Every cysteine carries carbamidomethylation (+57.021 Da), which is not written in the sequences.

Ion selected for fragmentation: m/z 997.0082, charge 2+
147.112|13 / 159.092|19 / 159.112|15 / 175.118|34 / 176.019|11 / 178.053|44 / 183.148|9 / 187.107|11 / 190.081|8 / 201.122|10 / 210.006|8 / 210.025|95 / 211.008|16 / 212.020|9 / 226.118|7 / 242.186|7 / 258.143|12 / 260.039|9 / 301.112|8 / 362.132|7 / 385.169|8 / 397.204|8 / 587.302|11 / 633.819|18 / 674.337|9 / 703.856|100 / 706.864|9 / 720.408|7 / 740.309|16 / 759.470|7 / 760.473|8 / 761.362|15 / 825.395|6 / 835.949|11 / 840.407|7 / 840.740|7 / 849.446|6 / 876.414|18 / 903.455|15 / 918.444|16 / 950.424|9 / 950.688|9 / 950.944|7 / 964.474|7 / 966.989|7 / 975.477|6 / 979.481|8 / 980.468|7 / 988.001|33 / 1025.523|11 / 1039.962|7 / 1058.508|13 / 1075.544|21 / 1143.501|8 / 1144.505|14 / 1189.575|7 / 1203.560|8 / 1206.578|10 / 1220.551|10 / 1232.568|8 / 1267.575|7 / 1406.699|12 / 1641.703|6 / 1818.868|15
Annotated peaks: y1 = 175.118, y5 = 720.408, y6 = 849.446, y8 = 1075.544, y9 = 1206.578, y11 = 1406.699, y11 2+ = 703.856, y12 2+ = 761.362, y14 2+ = 876.414, b2 = 242.186, b5 = 587.302, b6 = 674.337, b8 = 918.444, b15 = 1818.868, y8-NH3 = 1058.508, y9-NH3 = 1189.575, prec-H2O 2+ = 988.001
Best match: LKTEDSLMPEEEFLRR
Posterior probability: 0.99
Could also be: -
Modified residues: none | Calculated mass: 1991.9986 Da | Mass error: +1.6 ppm | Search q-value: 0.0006

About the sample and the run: The study covers Homo sapiens and Mus musculus. Digestion was done with trypsin. Data acquired on Q Exactive.